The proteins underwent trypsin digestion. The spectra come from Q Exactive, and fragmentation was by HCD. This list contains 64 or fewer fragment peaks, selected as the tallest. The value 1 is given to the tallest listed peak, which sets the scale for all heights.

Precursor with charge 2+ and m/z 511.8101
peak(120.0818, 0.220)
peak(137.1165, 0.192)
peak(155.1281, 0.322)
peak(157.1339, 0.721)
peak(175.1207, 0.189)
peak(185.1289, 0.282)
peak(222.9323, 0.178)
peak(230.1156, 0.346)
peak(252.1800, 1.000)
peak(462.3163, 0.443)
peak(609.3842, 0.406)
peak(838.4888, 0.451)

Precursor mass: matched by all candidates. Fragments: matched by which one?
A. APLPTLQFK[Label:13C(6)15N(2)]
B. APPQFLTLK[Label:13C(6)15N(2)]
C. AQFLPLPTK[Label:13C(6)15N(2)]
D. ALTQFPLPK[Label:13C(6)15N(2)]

Choose D, ALTQFPLPK[Label:13C(6)15N(2)]. The b and y ion matches total 1 for A, 1 for B, 1 for C and 6 for D.

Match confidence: 99%
Explained peaks:
120.0818 → F immonium
137.1165 → y1-H2O
155.1281 → y1
157.1339 → a2
185.1289 → b2
230.1156 → int. TQ
252.1800 → y2
462.3163 → y4
609.3842 → y5
838.4888 → y7